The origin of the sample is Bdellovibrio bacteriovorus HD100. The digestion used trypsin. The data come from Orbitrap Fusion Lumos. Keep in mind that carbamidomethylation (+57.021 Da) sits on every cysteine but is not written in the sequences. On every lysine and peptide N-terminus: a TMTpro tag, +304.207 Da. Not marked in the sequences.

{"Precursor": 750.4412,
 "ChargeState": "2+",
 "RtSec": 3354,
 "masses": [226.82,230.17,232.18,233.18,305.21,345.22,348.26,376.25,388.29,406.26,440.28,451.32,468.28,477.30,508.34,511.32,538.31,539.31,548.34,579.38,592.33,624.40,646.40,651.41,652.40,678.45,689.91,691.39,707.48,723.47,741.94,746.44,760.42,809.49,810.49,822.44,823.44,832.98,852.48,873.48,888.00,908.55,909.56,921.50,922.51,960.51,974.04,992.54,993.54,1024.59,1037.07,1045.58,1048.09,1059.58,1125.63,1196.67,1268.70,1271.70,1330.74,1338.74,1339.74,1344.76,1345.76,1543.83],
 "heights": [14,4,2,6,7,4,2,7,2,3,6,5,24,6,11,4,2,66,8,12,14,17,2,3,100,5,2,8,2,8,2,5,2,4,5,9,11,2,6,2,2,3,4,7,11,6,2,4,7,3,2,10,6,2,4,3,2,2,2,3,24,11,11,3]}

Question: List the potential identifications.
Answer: ATDVMVAGK
Chance of being right: 0.99
Also possible: nothing close

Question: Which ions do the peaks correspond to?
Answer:
305.21  intact tag
348.26  a_1
376.25  b_1
451.32  y_1
477.30  b_2
508.34  y_2
579.38  y_3
592.33  b_3
678.45  y_4
691.39  b_4
809.49  y_5
822.44  b_5
908.55  y_6
921.50  b_6
992.54  b_7
Likely also present: TAAPDKVSSAQIELGR (3+), giving y_3 345.22, b_3 548.34, b_5 760.42, y_8 873.48, y_9 960.51, y_10 1059.58